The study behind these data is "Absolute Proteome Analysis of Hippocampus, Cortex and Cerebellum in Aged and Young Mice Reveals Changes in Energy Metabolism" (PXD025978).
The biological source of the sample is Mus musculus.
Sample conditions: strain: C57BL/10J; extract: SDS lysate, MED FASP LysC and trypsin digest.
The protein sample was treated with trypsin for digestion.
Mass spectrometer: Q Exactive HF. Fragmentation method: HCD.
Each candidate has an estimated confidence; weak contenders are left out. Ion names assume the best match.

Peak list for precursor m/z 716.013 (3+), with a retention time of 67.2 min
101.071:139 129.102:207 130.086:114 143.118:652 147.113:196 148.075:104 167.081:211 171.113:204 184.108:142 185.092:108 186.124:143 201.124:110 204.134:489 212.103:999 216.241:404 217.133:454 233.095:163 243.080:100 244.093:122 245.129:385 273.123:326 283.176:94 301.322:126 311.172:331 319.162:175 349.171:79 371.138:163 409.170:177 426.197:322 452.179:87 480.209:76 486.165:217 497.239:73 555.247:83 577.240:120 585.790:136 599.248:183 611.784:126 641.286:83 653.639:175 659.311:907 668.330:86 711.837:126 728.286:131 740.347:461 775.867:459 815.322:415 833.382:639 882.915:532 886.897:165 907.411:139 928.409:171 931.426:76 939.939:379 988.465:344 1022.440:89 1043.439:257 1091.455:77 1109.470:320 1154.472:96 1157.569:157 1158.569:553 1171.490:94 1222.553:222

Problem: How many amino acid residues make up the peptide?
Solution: Its length is 21 residues.

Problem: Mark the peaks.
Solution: 147.113 -> y1; 204.134 -> y2; 319.162 -> y3; 907.411 -> y8; 1022.440 -> y9; 1109.470 -> y10; 1222.553 -> y11; 611.784 -> y11++; 711.837 -> y13++; 740.347 -> y14++; 775.867 -> y15++; 833.382 -> y16++; 882.915 -> y17++; 939.939 -> y18++; 988.465 -> y19++; 171.113 -> b2; 129.102 -> y1-H2O; 130.086 -> y1-NH3; 186.124 -> y2-H2O; 659.311 -> y6-H2O; 1091.455 -> y10-H2O; 931.426 -> y18-NH3++; 143.118 -> a2; 184.108 -> internal PN-CO; 201.124 -> internal SI; 212.103 -> internal PN; 244.093 -> internal DAG; 311.172 -> internal VPN; 426.197 -> internal PNVD; 497.239 -> internal PNVDA

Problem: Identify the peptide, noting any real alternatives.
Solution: AVPNVDAGSIISDTERSDDGK
Assignment confidence: confident, 99%

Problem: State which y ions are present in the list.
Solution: y1, y2, y3, y8, y9, y10, y11, y13, y14, y15, y16, y17, y18 and y19.

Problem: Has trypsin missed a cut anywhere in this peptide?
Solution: Yes; the enzyme missed 1, after R16.

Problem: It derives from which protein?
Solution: Neurobeachin (Nbea, Q9EPN1), residues 1241 to 1261.